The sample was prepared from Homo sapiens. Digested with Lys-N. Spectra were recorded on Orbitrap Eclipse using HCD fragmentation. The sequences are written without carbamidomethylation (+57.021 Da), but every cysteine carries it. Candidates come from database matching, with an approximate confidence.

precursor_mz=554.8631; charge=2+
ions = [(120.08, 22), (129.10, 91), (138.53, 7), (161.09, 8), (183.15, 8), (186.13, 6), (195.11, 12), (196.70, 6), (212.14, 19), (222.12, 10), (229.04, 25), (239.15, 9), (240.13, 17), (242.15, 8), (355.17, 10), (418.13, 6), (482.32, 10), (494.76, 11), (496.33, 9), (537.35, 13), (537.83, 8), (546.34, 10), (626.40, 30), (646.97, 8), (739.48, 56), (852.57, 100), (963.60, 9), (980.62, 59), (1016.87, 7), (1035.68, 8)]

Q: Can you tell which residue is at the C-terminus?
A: Valine, V.

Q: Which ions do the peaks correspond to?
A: b2-H2O = 239.15, b2-NH3 = 240.13, p-NH3(2+) = 546.34, y6 = 626.40, y7 = 739.48, y8 = 852.57, y9-NH3 = 963.60, y9 = 980.62

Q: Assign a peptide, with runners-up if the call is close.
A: KQIIGRPVVV
Confidence: 0.99

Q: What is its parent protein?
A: U6 snRNA-associated Sm-like protein LSm6 (LSM6, P62312), residues 13 to 22.